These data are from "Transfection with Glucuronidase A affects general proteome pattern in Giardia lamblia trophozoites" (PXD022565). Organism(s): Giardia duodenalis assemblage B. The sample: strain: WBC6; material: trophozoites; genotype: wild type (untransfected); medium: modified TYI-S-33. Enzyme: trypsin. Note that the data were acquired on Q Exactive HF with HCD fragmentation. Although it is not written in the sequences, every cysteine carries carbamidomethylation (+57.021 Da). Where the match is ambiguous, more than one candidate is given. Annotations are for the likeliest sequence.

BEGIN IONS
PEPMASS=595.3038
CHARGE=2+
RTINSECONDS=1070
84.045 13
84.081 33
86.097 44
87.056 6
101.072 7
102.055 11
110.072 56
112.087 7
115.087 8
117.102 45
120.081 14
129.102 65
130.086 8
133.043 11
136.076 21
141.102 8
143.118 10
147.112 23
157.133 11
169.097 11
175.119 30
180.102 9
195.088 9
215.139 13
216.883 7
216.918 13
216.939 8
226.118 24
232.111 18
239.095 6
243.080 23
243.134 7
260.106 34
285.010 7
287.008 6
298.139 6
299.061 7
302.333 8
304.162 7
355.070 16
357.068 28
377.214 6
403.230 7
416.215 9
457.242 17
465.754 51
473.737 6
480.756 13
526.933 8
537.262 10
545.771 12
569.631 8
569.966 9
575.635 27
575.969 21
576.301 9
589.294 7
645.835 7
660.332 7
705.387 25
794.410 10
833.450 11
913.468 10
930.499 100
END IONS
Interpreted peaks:
175.119 → y1
377.214 → y3
705.387 → y6
833.450 → y7
930.499 → y8
465.754 → y8 2+
545.771 → y9 2+
260.106 → b2
913.468 → y8-NH3
457.242 → y8-NH3 2+
232.111 → a2
84.045 → Imm-Q-NH3
86.097 → Imm-L/I
87.056 → Imm-N
101.072 → Imm-Q
112.087 → Imm-R-NH3
133.043 → Imm-C(cam)
Best match: VCPQNTITTR, 0.99
Molecular formula: C48H84N16O17S
Intensity explained: 37%
Cleavages seen: 6 of 9
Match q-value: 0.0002
From protein: Alpha-12 giardin (QR46_4644, A0A132NMZ7)
Protein positions: 209-218
Organism: Giardia duodenalis
Order taken from the database: N5-I7